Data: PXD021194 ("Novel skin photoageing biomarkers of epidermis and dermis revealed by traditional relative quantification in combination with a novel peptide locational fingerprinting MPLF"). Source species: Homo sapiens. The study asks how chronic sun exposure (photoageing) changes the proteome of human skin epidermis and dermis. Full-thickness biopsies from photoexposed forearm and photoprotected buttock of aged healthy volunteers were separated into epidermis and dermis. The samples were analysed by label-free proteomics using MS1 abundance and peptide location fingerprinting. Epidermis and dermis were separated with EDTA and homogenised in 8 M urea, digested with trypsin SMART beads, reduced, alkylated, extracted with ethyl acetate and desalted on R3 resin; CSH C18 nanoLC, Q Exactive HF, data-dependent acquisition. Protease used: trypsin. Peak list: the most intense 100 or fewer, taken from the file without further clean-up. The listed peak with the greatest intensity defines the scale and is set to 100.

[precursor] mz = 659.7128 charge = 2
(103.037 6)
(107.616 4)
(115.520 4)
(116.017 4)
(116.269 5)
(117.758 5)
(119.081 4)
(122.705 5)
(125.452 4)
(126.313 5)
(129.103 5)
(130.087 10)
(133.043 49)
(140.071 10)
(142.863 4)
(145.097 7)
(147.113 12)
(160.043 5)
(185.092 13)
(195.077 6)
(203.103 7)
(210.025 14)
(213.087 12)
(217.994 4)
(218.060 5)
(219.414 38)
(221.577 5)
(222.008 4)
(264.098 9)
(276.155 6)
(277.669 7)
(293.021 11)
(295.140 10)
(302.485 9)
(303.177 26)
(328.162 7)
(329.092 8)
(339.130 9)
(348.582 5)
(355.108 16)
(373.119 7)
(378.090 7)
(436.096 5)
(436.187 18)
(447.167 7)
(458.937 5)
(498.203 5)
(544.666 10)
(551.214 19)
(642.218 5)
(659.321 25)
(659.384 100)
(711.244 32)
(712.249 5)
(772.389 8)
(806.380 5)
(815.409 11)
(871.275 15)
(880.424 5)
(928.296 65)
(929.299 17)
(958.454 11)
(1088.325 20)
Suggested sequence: ETC(+57.02)GC(+57.02)C(+57.02)DC(+57.02)EK
Conf.: 99%
Modified residues: carbamidomethylation on C3, carbamidomethylation on C5, carbamidomethylation on C6 and carbamidomethylation on C8
Elemental formula: C46H75N15O22S4
Theoretical neutral mass: 1317.4094 Da
Intensity explained: 41%
Bonds covered: 8 of 9
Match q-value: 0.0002
Protein's organism: Homo sapiens
Precursor neutral mass: 1317.411 Da
Fragment ions: 147.113 -> y1 +K; 276.155 -> y2 +E; 436.187 -> y3 +C(+57.02); 551.214 -> y4 +D; 711.244 -> y5 +C(+57.02); 871.275 -> y6 +C(+57.02); 928.296 -> y7 +G; 1088.325 -> y8 +C(+57.02); 544.666 -> y8 2+; 129.103 -> y1-H2O; 130.087 -> y1-NH3; 213.087 -> b2-H2O; 373.119 -> b3-H2O; 203.103 -> a2; 378.090 -> int. C(+57.02)GC(+57.02); 436.096 -> int. C(+57.02)C(+57.02)D; 133.043 -> C(cam) immonium; 712.249 -> y5 13C; 929.299 -> y7 13C